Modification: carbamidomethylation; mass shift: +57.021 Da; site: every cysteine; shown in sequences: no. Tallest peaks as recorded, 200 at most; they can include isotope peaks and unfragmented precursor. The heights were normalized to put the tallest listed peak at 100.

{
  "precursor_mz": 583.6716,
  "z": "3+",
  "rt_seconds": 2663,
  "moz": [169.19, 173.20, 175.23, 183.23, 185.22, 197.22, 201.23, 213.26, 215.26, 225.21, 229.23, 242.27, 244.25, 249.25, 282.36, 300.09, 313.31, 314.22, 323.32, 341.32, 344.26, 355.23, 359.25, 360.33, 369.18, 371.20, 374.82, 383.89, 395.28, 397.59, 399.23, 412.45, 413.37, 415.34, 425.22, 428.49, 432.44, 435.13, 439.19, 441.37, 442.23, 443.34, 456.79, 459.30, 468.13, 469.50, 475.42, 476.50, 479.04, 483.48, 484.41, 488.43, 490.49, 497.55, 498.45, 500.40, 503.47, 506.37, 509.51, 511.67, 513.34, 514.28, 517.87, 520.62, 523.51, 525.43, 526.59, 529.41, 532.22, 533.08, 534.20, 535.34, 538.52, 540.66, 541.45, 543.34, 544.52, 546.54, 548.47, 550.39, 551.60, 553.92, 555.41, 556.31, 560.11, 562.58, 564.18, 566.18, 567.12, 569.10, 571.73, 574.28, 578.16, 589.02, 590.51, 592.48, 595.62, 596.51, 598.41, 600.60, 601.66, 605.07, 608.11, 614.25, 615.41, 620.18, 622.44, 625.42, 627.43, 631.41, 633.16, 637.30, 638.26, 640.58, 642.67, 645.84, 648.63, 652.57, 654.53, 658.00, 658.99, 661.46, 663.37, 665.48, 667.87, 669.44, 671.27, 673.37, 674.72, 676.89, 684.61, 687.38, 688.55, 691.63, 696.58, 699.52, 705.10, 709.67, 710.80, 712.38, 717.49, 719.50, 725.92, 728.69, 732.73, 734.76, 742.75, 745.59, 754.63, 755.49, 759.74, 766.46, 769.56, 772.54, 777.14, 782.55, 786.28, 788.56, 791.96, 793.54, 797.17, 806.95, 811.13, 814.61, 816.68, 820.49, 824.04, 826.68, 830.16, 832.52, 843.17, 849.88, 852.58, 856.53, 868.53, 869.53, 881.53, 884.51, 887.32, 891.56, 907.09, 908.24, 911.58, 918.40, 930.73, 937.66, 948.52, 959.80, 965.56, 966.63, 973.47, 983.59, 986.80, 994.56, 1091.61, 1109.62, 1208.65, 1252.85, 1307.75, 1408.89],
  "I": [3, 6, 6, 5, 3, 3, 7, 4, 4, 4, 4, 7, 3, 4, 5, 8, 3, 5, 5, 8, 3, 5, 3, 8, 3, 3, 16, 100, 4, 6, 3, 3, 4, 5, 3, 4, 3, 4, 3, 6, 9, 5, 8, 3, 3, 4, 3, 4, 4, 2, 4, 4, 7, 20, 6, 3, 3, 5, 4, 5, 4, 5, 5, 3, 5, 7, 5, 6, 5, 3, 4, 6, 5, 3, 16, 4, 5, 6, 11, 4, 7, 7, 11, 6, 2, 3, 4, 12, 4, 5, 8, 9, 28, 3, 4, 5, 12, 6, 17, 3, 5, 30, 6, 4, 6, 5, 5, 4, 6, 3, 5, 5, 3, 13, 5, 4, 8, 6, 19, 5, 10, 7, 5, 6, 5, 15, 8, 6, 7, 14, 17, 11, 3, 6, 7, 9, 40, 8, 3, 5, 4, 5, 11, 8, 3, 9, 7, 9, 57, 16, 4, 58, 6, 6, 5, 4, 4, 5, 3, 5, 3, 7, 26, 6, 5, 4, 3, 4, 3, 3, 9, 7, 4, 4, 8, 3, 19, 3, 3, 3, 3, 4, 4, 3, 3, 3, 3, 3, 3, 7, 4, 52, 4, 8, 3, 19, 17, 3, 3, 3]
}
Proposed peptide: KLVTVVDLDPATHGKR
Reliability: near certain
Modifications: none; Elemental formula: C77H133N23O23; Error: -0.9 ppm; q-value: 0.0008; Protein's organism: Pogona vitticeps; Residues whose order the peaks leave open: G14-K15
Fragment annotation:
- y1 +R, 175.23
- y3 +GK, 360.33
- y5 +TH, 598.41
- y6 +A, 669.44
- y7 +P, 766.46
- y7++, 383.89
- y8 +D, 881.53
- y9 +L, 994.56
- y10 +D, 1109.62
- y10++, 555.41
- y11 +V, 1208.65
- y11++, 605.07
- y12 +V, 1307.75
- y12++, 654.53
- y13 +T, 1408.89
- y13++, 705.10
- y14++ +V, 754.63
- y15++ +L, 811.13
- b2 +KL, 242.27
- b3 +V, 341.32
- b4 +T, 442.23
- b5 +V, 541.45
- b6 +V, 640.58
- b8 +DL, 868.53
- b9 +D, 983.59
- b12 +PAT, 1252.85
- y14-H2O++, 745.59
- a3, 313.31
- b8 iso1, 869.53

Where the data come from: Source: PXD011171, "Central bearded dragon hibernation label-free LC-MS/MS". The biological source of the sample is Pogona vitticeps. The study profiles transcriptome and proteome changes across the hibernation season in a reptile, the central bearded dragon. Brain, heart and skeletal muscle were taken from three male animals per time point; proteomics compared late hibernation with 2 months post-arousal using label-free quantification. Cleavage enzyme: trypsin. Instrument = Orbitrap Fusion Lumos. Low-resolution MS/MS; allow 0.5 m/z on fragment masses.